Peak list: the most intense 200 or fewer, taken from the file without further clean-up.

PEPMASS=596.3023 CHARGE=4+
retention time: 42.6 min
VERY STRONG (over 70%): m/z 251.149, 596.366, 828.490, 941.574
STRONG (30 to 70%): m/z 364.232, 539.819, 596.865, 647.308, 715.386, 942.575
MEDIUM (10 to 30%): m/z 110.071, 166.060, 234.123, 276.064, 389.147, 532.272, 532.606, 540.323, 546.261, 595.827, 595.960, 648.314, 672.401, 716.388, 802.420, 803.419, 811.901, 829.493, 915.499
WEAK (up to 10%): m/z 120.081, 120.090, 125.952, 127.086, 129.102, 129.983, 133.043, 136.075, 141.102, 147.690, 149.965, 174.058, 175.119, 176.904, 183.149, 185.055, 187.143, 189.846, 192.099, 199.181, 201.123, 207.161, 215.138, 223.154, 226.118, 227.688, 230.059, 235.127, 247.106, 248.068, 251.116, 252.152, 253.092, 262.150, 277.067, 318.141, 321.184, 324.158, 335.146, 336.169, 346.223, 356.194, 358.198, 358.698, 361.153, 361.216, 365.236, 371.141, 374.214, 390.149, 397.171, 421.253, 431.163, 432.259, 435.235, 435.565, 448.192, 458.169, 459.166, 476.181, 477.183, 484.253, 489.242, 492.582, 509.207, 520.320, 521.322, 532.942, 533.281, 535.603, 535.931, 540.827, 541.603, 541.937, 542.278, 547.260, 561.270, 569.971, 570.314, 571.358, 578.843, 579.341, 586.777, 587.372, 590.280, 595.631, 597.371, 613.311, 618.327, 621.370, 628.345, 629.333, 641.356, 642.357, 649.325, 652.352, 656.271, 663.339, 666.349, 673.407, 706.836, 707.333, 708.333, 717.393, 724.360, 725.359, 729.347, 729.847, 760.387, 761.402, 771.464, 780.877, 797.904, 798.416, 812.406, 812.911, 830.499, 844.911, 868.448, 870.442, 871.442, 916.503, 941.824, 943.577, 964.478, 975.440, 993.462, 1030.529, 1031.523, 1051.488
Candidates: {"HDQQFHSLKPISGFITGDQAR": "99%"}
Modified residues: none
Monoisotopic mass: 2381.1876 Da
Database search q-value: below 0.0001
Source protein: Intersectin-1 (ITSN1, Q15811)
Species: Homo sapiens
Residues the ladder does not order: H1-D2, S7-L8, P10-I11, Q19-A20
Fragment assignments:
- 110.071: imm. H
- 120.081: imm. F
- 175.119: y1
- 253.092: b2
- 324.158: y6++
- 374.214: y3
- 397.171: b6++
- 489.242: y4
- 492.582: b13+++
- 509.207: b4
- 533.281: y19++++
- 541.603: b14+++
- 541.937: b14+++ 13C
- 546.261: y5
- 547.260: y5 13C
- 561.270: b9++
- 647.308: y6
- 648.314: y6 13C
- 656.271: b5
- 666.349: b11++
- 729.847: b13-NH3++
- 760.387: y7
- 811.901: b14++
- 812.406: b14++ 13C
- 812.911: b14++ 13C2
- 868.448: b15++
- 964.478: y9
- 975.440: b8-H2O
- 993.462: b8
Looks chimeric with: C(+57.02)DLSPWAVSR (2+), giving y2 262.150, b2 276.064, y3 361.216, b3 389.147, b4 476.181, y6 715.386, y7 802.420, y8 915.499, y9 1030.529

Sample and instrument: The specimen is from Homo sapiens. Sample conditions: material: colon biopsy tissue; clinical group: severe ulcerative colitis; treatment: none (no infliximab history). Digest: trypsin. Tandem mass spectra were obtained on Orbitrap Exploris 480 by means of HCD fragmentation.